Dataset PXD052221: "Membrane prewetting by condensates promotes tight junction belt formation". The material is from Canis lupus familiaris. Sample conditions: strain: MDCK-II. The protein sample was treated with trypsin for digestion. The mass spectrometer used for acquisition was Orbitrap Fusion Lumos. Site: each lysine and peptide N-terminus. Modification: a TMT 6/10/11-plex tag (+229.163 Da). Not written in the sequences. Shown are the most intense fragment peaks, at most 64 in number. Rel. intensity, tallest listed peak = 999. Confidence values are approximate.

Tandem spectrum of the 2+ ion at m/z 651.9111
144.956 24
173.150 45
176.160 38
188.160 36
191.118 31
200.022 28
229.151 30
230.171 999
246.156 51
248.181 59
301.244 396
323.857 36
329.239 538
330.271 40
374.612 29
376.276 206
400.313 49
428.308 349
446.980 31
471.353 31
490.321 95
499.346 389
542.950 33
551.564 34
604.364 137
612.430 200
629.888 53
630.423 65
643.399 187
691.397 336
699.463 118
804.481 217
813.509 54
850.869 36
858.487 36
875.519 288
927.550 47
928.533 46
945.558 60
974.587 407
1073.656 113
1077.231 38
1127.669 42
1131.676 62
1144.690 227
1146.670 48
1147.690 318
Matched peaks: y1 +K 376.276, y2 +N 490.321, y3 +N 604.364, y4 +S 691.397, y5 +L 804.481, y6 +A 875.519, y7 +V 974.587, b1 +V 329.239, b2 +V 428.308, b3 +A 499.346, b4 +L 612.430, b5 +S 699.463, b6 +N 813.509, b7 +N 927.550, y6-17 858.487, a1 301.244, a2 400.313, a3 471.353, precursor-17^2+ 643.399, intact tag 230.171
Peptide matches:
1. VVALSNNK, 0.99
Modifications: only the fixed ones
Elemental formula: C52[13C]8H105N13[15N]2O16
Error: +0.3 ppm
Bond coverage: 7 of 7
From protein: Erbin (ERBIN, A0A8P0P945)
Protein positions: 710-717
Measured neutral mass: 1301.808 Da